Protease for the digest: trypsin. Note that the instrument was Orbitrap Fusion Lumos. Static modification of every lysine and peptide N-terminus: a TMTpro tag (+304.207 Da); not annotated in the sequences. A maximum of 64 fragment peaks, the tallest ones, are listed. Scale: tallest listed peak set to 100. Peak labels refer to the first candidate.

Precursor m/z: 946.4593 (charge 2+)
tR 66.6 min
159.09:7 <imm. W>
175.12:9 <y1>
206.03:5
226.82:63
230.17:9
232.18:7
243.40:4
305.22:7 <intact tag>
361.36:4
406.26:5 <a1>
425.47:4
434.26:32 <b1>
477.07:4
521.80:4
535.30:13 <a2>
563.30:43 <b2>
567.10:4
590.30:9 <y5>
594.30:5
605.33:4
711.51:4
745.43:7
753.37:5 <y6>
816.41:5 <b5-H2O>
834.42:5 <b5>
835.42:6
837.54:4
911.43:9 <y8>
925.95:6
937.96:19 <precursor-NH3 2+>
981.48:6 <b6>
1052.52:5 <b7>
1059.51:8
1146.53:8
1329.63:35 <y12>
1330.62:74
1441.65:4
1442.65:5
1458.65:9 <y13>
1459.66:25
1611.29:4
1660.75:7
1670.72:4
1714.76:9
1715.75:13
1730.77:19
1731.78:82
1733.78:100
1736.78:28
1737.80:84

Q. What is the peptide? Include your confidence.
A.
#1 EEPSSFASYGTWAR 99%

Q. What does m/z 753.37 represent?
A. m/z: 753.37 | Ion: y6 | Description: the last 6 residues (YGTWAR), charge 1+

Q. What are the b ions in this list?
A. b1, b2, b5, b6 and b7.